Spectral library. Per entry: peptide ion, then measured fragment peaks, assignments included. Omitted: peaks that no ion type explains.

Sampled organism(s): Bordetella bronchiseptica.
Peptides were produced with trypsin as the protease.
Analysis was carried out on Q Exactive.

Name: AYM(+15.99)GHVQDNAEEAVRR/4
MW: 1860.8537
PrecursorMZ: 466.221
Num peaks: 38
101.071 4 imm Q
102.056 4 imm E
110.072 34 imm H
112.087 6 imm R-NH3
136.076 100 imm Y
158.093 3 y(1)-NH3+
167.093 7 internal GH-CO
175.119 22 y(1)+
195.088 15 internal GH
207.113 37 a(2)+
209.140 6 internal HV-CO
235.107 4 b(2)+
237.135 4 internal HV
251.166 4 y(4)++
294.156 3 internal GHV
314.194 2 y(2)-NH3+
315.688 6 y(5)++
342.123 6 internal M(+15.99)GH
413.263 2 y(3)-NH3+
415.729 2 y(7)++
441.191 3 internal M(+15.99)GHV
464.236 2 y(8)-NH3++
472.750 13 y(8)++
475.240 5 y(12)+++
484.298 4 y(4)-NH3+
494.247 3 y(13)+++
494.578 3 y(13)+++ isotope
501.329 2 y(4)+
530.264 6 y(9)++
543.262 6 y(14)+++
585.288 3 y(10)-H2O++
585.780 8 y(10)-NH3++
594.292 15 y(10)++
613.344 4 y(5)-NH3+
643.827 19 y(11)++
712.356 3 y(12)++
740.867 8 y(13)++
742.384 3 y(6)-NH3+
Match confidence: 99%

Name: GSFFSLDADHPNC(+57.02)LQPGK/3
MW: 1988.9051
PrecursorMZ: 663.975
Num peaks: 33
101.071 2 imm Q
110.071 7 imm H
117.066 2 a(2)+
120.081 100 imm F
127.050 1 b(2)-H2O+
129.102 6 y(1)-H2O+
130.086 3 y(1)-NH3+
145.061 2 b(2)+
147.112 7 y(1)+
155.081 2 internal PG
173.128 4 internal SL-CO
186.123 3 y(2)-H2O+
201.123 2 internal SL
204.134 10 y(2)+
207.112 5 internal SF-CO
235.105 2 internal SF
267.149 8 internal FF-CO
274.118 14 b(3)-H2O+
283.176 3 y(3)-H2O+
292.129 4 b(3)+
295.144 2 internal FF
301.186 40 y(3)+
372.132 2 internal PNC(+57.02)
411.236 1 y(4)-H2O+
412.218 3 y(4)-NH3+
485.217 1 internal PNC(+57.02)L
525.760 1 y(9)++
613.274 4 internal PNC(+57.02)LQ
676.306 2 y(12)++
732.846 2 y(13)++
776.363 4 y(14)++
849.895 2 y(15)++
913.454 6 y(8)+
Match confidence: 99%

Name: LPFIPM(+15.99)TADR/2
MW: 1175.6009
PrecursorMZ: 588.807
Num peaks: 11
120.081 64 imm F
158.093 9 y(1)-NH3+
175.119 50 y(1)+
183.149 38 a(2)+
211.145 50 b(2)+
358.213 43 b(3)+
462.231 9 y(4)+
642.321 100 y(6)-CH4SO+
706.320 67 y(6)+
819.402 9 y(7)+
902.473 18 y(8)-CH4SO+
Match confidence: 99%

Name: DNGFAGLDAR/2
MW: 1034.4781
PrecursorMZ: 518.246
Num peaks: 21
120.081 100 imm F
143.118 2 internal GL-CO
158.092 5 y(1)-NH3+
171.112 1 internal GL
175.119 10 y(1)+
177.103 4 internal GF-CO
191.118 2 internal FA-CO
205.097 2 internal GF
213.051 10 b(2)-NH3+
219.113 2 internal FA
246.156 35 y(2)+
270.073 10 b(3)-NH3+
286.140 2 internal GLD
344.154 2 y(3)-NH3+
361.184 5 y(3)+
417.141 6 b(4)-NH3+
474.268 1 y(4)+
531.289 22 y(5)+
585.298 2 y(6)-NH3+
602.326 27 y(6)+
749.392 2 y(7)+
Match confidence: 99%

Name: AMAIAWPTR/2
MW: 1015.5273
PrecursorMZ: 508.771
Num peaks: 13
104.053 17 imm M
159.091 36 imm W
175.090 100 a(2)+
175.118 31 y(1)+
203.084 100 b(2)+
256.162 16 internal AIA
274.121 42 b(3)+
356.192 34 y(3)-NH3+
373.217 29 y(3)+
559.297 28 y(4)+
630.333 75 y(5)+
743.413 21 y(6)+
814.456 54 y(7)+
Match confidence: 99%